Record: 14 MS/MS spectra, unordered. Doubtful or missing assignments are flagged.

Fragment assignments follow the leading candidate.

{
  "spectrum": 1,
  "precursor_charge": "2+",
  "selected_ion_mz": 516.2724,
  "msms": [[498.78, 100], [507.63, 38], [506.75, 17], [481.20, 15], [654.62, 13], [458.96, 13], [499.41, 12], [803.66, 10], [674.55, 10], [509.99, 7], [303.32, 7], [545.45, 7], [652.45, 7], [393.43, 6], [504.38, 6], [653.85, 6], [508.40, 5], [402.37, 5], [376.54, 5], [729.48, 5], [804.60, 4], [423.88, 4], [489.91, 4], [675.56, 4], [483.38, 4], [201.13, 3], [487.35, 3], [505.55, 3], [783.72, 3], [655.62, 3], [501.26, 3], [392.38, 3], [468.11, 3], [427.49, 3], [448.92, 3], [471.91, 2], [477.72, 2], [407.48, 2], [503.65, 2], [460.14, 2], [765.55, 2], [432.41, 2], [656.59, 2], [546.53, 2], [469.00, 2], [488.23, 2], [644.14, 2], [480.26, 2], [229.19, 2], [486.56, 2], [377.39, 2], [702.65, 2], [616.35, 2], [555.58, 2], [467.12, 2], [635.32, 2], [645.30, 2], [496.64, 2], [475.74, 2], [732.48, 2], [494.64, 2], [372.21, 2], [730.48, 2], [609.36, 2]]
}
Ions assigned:
303.32: y2 +KR
432.41: y3 +E
545.45: y4 +L
674.55: y5 +E
803.66: y6 +E
402.37: y6^2+
458.96: y7^2+ +L
487.35: b4
729.48: b6 +LE
507.63: parent-H2O^2+
546.53: y4 iso1
675.56: y5 iso1
730.48: b6 iso1
804.60: y6 iso1
Top candidate: DLEELEKR
Certainty: good, 85%
Other candidates: anything else (speculative, 15%)
Precursor error: +0.7 ppm; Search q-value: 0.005

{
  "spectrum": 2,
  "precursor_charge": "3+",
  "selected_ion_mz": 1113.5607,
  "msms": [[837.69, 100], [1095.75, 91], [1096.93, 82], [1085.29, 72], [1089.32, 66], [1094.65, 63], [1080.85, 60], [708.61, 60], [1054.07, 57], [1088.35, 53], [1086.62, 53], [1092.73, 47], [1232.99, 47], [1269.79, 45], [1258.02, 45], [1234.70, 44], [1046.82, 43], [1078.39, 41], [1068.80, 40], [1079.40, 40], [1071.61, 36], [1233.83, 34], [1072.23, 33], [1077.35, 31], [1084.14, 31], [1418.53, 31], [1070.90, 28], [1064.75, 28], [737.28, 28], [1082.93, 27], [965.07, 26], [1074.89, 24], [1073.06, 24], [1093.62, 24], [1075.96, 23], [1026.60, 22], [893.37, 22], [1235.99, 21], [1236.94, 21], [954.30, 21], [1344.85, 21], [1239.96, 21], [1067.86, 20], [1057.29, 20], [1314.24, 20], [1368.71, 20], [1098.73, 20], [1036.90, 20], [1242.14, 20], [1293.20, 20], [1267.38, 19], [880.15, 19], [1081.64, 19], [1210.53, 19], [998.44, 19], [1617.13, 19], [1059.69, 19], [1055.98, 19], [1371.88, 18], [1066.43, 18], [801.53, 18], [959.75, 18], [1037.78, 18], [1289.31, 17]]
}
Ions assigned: -
Top candidate: none found

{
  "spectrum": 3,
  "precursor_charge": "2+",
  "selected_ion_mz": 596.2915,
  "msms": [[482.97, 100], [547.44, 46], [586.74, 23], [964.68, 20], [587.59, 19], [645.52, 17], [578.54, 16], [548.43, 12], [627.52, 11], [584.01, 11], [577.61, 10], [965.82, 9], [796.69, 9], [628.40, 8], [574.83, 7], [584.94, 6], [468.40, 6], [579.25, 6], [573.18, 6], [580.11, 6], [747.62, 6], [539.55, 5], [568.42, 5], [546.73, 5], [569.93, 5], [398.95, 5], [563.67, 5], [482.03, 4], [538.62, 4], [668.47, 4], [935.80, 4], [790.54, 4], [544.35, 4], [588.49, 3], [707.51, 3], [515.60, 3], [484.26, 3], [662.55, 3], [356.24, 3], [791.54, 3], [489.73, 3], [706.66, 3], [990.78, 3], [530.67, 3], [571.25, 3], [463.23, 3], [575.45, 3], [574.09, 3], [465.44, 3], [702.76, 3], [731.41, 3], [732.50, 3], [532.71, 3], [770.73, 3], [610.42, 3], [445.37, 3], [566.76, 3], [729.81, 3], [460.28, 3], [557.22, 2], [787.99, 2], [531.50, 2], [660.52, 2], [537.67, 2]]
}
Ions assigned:
547.44: y4
660.52: y5 +I
747.62: y6 +S
990.78: y8 +DQ
445.37: b5
645.52: b7 +SI
627.52: b7-H2O
548.43: y4 iso1
Top candidate: GGSDQSIPFQR
Certainty: tentative, 55%
Other candidates: anything else (tentative, 45%)

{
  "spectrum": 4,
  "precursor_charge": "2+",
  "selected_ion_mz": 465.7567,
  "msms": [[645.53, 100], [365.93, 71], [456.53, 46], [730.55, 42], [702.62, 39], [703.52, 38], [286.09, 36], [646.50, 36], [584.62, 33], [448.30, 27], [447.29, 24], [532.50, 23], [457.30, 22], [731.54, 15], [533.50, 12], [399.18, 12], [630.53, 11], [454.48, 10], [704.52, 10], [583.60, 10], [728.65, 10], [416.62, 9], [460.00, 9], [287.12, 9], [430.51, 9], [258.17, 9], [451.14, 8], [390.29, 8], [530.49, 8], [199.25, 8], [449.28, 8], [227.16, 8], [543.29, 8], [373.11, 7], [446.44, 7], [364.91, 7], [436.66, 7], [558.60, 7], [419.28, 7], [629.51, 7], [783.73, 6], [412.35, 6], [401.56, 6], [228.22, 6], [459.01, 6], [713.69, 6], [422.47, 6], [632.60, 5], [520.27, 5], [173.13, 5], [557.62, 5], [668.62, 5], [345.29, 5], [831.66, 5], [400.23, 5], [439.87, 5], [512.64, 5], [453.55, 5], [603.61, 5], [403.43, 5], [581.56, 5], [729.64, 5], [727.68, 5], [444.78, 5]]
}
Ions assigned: -
Top candidate: none found

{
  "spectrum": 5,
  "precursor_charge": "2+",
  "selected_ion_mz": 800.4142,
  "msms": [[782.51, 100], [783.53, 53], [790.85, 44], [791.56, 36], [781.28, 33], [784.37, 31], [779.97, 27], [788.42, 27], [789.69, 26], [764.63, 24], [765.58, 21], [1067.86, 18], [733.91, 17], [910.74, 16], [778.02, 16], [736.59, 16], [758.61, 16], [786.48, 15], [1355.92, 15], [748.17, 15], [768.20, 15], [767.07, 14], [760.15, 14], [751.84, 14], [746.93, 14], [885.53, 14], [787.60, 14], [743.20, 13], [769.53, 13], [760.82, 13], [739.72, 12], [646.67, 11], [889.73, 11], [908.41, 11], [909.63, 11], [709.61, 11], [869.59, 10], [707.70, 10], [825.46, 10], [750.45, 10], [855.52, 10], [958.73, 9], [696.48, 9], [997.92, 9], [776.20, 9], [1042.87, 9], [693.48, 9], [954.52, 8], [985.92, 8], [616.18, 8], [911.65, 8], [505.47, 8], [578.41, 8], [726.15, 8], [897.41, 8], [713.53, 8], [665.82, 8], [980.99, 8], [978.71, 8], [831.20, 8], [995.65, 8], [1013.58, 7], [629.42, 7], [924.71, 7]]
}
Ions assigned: -
Top candidate: unassigned

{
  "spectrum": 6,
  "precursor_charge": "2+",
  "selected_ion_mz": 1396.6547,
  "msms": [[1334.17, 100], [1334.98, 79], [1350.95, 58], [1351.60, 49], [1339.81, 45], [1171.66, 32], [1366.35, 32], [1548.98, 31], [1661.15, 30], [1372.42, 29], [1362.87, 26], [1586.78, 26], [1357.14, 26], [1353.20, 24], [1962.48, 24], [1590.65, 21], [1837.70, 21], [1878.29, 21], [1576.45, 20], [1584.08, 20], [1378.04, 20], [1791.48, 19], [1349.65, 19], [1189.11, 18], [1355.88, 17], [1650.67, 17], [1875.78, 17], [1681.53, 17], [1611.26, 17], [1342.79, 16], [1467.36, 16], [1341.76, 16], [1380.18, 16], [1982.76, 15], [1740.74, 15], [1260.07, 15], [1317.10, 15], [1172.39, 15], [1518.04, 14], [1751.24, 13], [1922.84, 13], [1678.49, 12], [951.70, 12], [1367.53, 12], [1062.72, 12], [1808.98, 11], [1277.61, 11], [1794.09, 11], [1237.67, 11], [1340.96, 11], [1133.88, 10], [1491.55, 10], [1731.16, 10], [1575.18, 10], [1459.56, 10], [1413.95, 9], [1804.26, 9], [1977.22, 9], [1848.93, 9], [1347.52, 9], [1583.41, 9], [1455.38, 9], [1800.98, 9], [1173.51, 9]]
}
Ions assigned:
1459.56: y14
1189.11: y23^2+
1062.72: b10
1590.65: b16
Top candidate: GNDEDTIAVFGVDAEGDGGLTWLGLDR
Certainty: tentative, 60%
Other candidates: anything else (tentative, 40%)

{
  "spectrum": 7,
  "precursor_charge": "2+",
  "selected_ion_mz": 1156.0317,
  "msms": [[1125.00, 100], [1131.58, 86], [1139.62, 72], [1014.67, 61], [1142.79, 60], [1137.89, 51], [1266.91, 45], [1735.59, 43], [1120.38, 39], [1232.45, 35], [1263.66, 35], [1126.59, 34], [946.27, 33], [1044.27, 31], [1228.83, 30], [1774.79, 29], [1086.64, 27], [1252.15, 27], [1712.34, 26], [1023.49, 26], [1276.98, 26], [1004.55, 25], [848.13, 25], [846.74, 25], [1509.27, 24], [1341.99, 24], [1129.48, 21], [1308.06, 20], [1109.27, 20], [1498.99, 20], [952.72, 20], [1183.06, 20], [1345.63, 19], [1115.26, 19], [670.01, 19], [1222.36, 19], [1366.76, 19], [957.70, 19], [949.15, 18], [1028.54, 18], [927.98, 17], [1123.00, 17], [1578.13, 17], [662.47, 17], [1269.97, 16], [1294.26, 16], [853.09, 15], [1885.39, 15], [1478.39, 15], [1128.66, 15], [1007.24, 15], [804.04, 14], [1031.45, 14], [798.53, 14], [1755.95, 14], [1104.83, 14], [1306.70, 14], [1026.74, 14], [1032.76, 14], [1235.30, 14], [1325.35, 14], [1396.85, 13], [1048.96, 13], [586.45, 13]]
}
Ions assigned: -
Top candidate: unidentified

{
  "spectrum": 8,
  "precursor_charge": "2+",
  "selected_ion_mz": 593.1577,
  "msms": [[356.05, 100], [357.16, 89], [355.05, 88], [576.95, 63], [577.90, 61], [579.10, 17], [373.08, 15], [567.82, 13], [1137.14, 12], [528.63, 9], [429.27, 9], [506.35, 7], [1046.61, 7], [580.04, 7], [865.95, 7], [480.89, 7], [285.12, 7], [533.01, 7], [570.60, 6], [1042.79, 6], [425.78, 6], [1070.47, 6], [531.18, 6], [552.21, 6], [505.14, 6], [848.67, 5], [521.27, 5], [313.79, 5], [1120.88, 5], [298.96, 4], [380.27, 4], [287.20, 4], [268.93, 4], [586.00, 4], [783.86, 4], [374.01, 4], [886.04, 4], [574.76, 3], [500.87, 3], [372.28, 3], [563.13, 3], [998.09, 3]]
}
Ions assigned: -
Top candidate: unidentified

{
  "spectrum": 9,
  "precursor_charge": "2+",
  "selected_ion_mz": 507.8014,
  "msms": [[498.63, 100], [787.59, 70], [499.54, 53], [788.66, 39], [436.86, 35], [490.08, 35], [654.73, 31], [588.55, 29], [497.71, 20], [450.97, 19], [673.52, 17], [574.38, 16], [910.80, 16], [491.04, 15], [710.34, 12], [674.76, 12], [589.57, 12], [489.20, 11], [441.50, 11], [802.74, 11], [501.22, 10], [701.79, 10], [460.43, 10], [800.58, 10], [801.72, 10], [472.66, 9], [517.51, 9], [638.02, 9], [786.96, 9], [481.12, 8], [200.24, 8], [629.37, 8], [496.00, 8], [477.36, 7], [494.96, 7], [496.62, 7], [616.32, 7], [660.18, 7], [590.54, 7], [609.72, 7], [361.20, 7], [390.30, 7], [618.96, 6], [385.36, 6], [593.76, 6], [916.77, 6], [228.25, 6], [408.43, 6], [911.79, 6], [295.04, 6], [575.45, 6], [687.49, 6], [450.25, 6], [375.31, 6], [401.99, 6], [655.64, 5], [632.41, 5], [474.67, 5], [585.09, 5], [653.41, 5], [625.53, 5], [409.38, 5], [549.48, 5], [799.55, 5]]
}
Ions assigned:
460.43: y4
574.38: y5 +N
673.52: y6 +V
787.59: y7 +N
450.97: y8^2+ +L
228.25: b2 +NL
200.24: a2
498.63: parent-H2O^2+
575.45: y5 iso1
788.66: y7 iso1
Top candidate: NLNVNIVTK
Certainty: tentative, 55%
Other candidates: anything else (tentative, 45%)

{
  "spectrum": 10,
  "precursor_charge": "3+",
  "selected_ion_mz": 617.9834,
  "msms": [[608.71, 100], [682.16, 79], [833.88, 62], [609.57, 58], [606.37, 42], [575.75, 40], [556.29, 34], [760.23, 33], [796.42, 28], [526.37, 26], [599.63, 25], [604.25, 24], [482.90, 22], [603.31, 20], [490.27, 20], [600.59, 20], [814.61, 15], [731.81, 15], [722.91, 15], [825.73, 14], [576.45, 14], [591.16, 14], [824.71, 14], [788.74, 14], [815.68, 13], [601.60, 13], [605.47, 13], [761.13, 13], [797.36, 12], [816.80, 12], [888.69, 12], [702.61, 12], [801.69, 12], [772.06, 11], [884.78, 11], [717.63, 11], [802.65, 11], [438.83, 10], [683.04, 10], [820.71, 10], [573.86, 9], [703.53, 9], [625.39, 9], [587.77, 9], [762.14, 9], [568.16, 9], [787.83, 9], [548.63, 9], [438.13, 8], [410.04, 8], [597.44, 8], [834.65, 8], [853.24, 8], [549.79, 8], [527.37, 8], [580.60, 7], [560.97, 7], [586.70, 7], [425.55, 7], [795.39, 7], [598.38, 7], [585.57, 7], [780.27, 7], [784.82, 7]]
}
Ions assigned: -
Top candidate: none found

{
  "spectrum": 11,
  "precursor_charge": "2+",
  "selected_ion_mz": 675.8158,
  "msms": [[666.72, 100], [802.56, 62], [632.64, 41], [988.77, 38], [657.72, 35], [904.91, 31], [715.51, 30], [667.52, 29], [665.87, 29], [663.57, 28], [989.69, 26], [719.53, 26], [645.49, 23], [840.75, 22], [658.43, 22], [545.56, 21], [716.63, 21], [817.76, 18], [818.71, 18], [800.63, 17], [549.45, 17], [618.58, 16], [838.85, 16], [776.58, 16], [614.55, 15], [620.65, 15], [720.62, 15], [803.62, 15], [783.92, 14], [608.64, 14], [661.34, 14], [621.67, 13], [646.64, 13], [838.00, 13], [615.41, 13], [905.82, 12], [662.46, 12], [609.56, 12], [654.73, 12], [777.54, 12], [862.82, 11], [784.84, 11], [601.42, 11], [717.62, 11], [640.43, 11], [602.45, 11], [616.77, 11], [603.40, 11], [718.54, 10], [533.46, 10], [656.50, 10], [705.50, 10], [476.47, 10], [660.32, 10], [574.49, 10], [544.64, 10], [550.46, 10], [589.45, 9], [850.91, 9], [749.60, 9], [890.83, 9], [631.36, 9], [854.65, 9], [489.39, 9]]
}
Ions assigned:
489.39: y3 +WQR
802.56: y6 +SPE
988.77: y7 +W
632.64: y10^2+ +GAF
549.45: b5
601.42: y4-NH3
715.51: y5 or b7-H2O
666.72: parent-H2O^2+
803.62: y6 iso1
989.69: y7 iso1
Top candidate: SGAFWSPEWQR
Certainty: fair, 70%
Other candidates: anything else (speculative, 30%)

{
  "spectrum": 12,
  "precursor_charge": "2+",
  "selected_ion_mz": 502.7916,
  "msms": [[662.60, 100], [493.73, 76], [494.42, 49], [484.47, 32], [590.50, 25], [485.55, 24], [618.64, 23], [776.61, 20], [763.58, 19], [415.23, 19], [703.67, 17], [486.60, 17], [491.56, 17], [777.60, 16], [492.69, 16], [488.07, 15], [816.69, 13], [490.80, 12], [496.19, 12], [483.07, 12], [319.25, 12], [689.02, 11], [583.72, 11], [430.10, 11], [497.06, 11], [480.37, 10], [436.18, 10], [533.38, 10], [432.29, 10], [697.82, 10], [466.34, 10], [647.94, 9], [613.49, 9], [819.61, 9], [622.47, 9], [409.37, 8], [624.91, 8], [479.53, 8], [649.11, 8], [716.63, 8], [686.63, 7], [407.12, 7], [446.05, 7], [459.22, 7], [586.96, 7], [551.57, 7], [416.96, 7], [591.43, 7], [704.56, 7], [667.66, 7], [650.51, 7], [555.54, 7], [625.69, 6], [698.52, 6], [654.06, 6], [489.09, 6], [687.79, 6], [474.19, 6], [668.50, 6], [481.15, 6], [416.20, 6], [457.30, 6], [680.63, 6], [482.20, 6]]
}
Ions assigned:
319.25: y3 +GSR
432.29: y4 +I
590.50: y6 +SA
703.67: y7 +L
816.69: y8 +L
484.47: b5-H2O
555.54: b6-H2O
415.23: b4 or y4-NH3
493.73: parent-H2O^2+
591.43: y6 iso1
704.56: y7 iso1
Top candidate: STLLSAIGSR
Certainty: fair, 70%
Other candidates: anything else (speculative, 30%)

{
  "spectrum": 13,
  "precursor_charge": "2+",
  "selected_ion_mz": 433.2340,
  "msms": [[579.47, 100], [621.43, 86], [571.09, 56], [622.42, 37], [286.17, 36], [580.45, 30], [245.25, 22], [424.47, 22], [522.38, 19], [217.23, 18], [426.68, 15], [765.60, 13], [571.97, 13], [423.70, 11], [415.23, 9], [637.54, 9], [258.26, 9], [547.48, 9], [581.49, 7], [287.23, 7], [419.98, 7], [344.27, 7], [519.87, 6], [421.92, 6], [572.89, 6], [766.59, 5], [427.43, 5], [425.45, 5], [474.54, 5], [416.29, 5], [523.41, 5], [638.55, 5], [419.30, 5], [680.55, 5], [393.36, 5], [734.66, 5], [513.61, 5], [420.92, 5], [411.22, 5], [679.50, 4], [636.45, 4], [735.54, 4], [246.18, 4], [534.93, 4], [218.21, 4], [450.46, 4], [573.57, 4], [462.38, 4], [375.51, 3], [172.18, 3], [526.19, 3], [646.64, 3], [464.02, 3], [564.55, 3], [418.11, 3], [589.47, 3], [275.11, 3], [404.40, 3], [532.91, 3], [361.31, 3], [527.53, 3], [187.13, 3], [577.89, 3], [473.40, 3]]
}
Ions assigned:
393.36: y3 +FAR
522.38: y4 +E
621.43: y5 +V
245.25: b2 +MI
344.27: b3 +V
473.40: b4 +E
217.23: a2
424.47: parent-H2O^2+
523.41: y4 iso1
622.42: y5 iso1
Top candidate: MIVEFAR
Certainty: fair, 75%
Other candidates: anything else (speculative, 25%)

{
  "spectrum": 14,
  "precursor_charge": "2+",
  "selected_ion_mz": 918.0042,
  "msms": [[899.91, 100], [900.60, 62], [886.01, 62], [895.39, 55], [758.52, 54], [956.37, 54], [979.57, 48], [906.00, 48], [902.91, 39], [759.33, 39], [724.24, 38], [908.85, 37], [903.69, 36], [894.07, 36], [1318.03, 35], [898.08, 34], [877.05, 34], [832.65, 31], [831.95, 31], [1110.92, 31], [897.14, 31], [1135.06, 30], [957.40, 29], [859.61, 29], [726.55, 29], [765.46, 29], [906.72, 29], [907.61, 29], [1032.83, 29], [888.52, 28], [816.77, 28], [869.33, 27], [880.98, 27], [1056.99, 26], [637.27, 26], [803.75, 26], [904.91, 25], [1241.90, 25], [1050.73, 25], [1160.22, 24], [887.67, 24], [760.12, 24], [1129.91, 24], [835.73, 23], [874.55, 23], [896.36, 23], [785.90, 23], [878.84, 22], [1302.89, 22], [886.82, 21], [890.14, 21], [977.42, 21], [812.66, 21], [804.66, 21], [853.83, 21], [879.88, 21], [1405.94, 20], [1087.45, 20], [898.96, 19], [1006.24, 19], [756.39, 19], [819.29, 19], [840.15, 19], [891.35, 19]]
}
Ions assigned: -
Top candidate: unidentified

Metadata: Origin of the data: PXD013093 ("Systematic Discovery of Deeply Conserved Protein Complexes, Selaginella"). Organism(s): Selaginella moellendorffii. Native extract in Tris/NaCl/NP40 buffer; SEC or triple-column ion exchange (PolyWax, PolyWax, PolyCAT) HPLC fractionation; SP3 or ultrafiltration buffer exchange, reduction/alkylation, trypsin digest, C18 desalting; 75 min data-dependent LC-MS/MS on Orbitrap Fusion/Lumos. Proteolysis: trypsin. The instrument in this experiment was Orbitrap Fusion Lumos. Fragments were measured at unit resolution, so match them within 0.5 m/z.